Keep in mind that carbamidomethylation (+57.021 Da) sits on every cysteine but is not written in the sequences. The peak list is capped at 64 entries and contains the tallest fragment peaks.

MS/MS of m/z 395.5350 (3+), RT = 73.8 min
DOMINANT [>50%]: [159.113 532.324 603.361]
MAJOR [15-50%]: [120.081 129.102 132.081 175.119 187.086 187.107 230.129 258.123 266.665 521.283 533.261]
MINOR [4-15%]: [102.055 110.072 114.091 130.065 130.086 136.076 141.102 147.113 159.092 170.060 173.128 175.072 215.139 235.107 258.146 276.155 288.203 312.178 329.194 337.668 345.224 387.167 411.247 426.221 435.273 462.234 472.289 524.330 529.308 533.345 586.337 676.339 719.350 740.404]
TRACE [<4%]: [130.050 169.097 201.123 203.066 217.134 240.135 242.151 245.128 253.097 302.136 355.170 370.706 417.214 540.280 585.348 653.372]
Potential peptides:
#1 DSLESELVHR [90%]
Elemental formula: C49H81N15O19
Error: -0.1 ppm
Share of listed intensity explained: 10%
Bonds covered: 7 of 9
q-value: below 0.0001
Organism: Mus musculus
Residues whose order the peaks leave open: D1-S2, L3-E4
Labelled peaks:
| m/z | ion |
|---|---|
| 102.055 | Imm-E |
| 110.072 | Imm-H |
| 175.072 | a(2) |
| 175.119 | y(1) |
| 203.066 | b(2) |
| 312.178 | y(2) |
| 370.706 | y(6)^2+ |
| 411.247 | y(3) |
| 426.221 | y(7)-H2O^2+ |
| 524.330 | y(4) |
| 653.372 | y(5) |
| 740.404 | y(6) |
Probable co-eluting peptide: SVAPFLR/2 at m/z 395.23, with b(2) 187.107, b(3) 258.146, y(2) 288.203, y(3) 435.273, y(4) 532.324, y(5) 603.361

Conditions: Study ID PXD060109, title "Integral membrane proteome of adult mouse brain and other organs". Organism(s): Mus musculus. Digestion enzyme: trypsin.